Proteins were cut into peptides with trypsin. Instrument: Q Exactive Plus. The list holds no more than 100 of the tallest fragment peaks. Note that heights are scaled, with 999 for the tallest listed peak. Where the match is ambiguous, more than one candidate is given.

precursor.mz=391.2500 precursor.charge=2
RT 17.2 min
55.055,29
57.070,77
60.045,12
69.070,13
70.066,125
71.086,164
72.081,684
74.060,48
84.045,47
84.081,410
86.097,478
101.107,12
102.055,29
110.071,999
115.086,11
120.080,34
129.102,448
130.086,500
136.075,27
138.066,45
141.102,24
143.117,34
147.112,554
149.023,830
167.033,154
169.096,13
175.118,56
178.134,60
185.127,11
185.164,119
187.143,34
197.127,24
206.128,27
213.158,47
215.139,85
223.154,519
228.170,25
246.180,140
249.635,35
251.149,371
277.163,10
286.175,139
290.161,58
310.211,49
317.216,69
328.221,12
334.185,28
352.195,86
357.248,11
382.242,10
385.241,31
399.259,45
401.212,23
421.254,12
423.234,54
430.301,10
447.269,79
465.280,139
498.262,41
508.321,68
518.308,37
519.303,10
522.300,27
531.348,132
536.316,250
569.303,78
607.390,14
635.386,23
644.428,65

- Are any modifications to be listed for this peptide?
  Modifications to report: none.

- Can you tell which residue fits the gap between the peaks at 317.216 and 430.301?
  Measured gap 113.085 versus residue mass 113.084: a match to leucine or isoleucine (L/I).

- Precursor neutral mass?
  780.485 Da. Working: subtract the proton mass 1.00728 from the m/z, then multiply by 2.

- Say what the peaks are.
  72.081 is immonium V, 74.060 is immonium T, 84.081 is immonium K-NH3, 86.097 is immonium L/I, 101.107 is immonium K, 110.071 is immonium H, 129.102 is y1-H2O, 130.086 is y1-NH3, 147.112 is y1, 185.127 is int. LA, 187.143 is int. IT-CO, 197.127 is int. IT-H2O, 215.139 is int. IT, 223.154 is a2, 228.170 is y2-H2O, 246.180 is y2, 251.149 is b2, 286.175 is int. TLA, 310.211 is int. ITL-H2O, 317.216 is y3, 328.221 is int. ITL, 334.185 is b3-H2O, 352.195 is b3, 382.242 is precursor-H2O++, 385.241 is int. TLAV, 399.259 is int. ITLA, 430.301 is y4, 447.269 is b4-H2O, 465.280 is b4, 508.321 is a5, 518.308 is b5-H2O, 531.348 is y5, 536.316 is b5, 607.390 is a6, 635.386 is b6, 644.428 is y6

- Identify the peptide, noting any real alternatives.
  {"HITLAVK": "confident, 99%"}

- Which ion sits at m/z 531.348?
  m/z 531.348 is identified as y5, representing the last 5 residues (TLAVK), charge 1+.